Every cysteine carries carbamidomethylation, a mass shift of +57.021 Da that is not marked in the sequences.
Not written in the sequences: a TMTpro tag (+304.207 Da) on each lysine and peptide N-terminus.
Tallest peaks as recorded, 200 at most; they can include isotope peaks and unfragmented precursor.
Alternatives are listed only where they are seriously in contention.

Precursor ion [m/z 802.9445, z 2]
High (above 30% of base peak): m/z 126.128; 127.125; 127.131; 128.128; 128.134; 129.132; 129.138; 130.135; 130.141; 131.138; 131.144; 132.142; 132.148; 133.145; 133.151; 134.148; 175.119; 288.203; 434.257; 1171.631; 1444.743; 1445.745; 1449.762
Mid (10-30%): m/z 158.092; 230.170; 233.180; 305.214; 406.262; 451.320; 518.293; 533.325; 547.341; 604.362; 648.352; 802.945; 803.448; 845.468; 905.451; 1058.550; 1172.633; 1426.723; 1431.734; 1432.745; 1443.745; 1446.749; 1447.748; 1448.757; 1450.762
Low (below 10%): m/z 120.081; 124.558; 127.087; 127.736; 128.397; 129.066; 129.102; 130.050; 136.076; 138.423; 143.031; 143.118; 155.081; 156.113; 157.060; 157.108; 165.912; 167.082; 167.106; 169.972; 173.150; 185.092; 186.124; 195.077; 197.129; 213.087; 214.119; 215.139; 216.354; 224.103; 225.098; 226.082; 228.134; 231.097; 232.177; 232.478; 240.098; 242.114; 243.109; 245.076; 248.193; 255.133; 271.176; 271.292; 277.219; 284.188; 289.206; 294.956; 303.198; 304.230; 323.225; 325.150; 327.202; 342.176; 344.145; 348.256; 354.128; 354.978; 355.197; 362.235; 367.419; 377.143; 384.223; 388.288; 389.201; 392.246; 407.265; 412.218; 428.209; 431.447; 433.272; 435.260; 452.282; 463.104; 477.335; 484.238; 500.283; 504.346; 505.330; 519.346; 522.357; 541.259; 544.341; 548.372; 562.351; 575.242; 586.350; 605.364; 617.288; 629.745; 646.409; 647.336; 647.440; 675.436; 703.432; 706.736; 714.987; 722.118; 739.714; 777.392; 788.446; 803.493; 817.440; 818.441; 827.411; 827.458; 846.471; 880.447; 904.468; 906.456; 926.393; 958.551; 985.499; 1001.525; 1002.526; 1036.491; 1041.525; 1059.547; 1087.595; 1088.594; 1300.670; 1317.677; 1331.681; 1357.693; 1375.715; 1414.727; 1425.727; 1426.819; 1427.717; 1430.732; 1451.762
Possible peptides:
- ELGPSGIETELR - 0.99
Modifications: only the fixed ones
Elemental formula: C63[13C]7H118N16[15N]2O24
Monoisotopic mass: 1603.8742 Da
Precursor error: +0.2 ppm
Explained intensity: 70%
Backbone bonds with an ion: 10 of 11
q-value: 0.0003
Protein match: WD repeat domain 36 (Wdr36, F1MA04)
Species: Rattus norvegicus
Assigned peaks: 126.128 reporter ion; 127.087 internal-GP-CO; 127.125 reporter ion; 127.131 reporter ion; 128.128 reporter ion; 128.134 reporter ion; 129.132 reporter ion; 129.138 reporter ion; 130.135 reporter ion; 130.141 reporter ion; 131.138 reporter ion; 131.144 reporter ion; 132.142 reporter ion; 132.148 reporter ion; 133.145 reporter ion; 133.151 reporter ion; 134.148 reporter ion; 155.081 internal-GP; 157.108 y1-H2O+; 158.092 y1-NH3+; 167.082 internal-PS-H2O; 175.119 y1+; 185.092 internal-PS; 213.087 internal-ET-H2O; 224.103 internal-GPS-H2O; 231.097 internal-ET; 242.114 internal-GPS; 271.176 y2-NH3+; 288.203 y2+; 289.206 y2+ M+1; 305.214 tag ion; 355.197 internal-LGPS; 406.262 a1+; 407.265 a1+ M+1; 434.257 b1+; 435.260 b1+ M+1; 484.238 internal-PSGIE; 500.283 y4-H2O+; 518.293 y4+; 519.346 a2+; 547.341 b2+; 586.350 b3-H2O+; 604.362 b3+; 605.364 b3+ M+1; 647.336 y5+; 788.446 b5+; 802.945 parent++; 803.448 parent++ M+1; 817.440 y7+; 818.441 y7+ M+1; 827.458 b6-H2O+; 845.468 b6+; 846.471 b6+ M+1; 904.468 y8+; 958.551 b7+; 1001.525 y9+; 1002.526 y9+ M+1; 1041.525 y10-NH3+; 1058.550 y10+; 1059.547 y10+ M+1; 1087.595 b8+; 1088.594 b8+ M+1; 1171.631 y11+; 1172.633 y11+ M+1; 1317.677 b10+

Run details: Organism: Rattus norvegicus. The sample: material: whole brain. Proteolysis was carried out with trypsin. For these measurements the instrument was Orbitrap Fusion and fragmentation was done by HCD.